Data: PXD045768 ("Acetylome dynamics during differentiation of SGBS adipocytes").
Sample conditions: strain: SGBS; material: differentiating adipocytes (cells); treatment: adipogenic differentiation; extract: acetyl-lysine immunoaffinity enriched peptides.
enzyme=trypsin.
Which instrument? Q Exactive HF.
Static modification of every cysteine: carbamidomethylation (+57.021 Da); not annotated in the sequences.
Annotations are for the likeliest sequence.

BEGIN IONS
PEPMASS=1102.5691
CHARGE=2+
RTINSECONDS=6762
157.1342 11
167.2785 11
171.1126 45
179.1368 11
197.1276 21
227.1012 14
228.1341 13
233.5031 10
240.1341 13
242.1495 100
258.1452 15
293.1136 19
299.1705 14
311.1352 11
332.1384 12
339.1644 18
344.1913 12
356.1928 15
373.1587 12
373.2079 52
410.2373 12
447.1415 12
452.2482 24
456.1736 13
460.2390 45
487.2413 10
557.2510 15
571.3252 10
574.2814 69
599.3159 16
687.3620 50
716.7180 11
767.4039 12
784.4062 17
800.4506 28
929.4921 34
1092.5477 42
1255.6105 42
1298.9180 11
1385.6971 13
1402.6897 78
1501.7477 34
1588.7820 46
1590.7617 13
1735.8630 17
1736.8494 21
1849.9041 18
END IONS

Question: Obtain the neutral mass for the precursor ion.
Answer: 2203.124 Da, which is the difference m/z − 1.00728 multiplied by 2.

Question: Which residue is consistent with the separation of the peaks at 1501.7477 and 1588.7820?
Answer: Between the peaks lies a gap of 87.0343, matching serine (S), for which the residue mass is 87.0320.

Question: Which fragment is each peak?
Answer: b2+ at 171.1126 | int PE at 227.1012 | int LN at 228.1341 | b3+ at 242.1495 | y2-H2O+ at 258.1452 | int YE at 293.1136 | int ALN at 299.1705 | y3+ at 373.2079 | b5-NH3+ at 452.2482 | int YYE at 456.1736 | y4+ at 460.2390 | y5-NH3+ at 557.2510 | y5+ at 574.2814 | b6-NH3+ at 599.3159 | y6+ at 687.3620 | y7+ at 800.4506 | y8+ at 929.4921 | y9+ at 1092.5477 | y10+ at 1255.6105 | y11+ at 1402.6897 | y12+ at 1501.7477 | y13+ at 1588.7820 | y14+ at 1735.8630 | y15+ at 1849.9041

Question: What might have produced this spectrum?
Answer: GLALNFSVFYYEILNSPEK
Estimated probability: 99%
Other candidates: none

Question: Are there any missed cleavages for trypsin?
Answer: Count: 0.

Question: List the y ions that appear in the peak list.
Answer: y3, y4, y5, y6, y7, y8, y9, y10, y11, y12, y13, y14 and y15.

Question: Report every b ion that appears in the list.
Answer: b2 and b3.

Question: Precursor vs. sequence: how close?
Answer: Error in ppm: +1.6 (calculated m/z 1102.5673).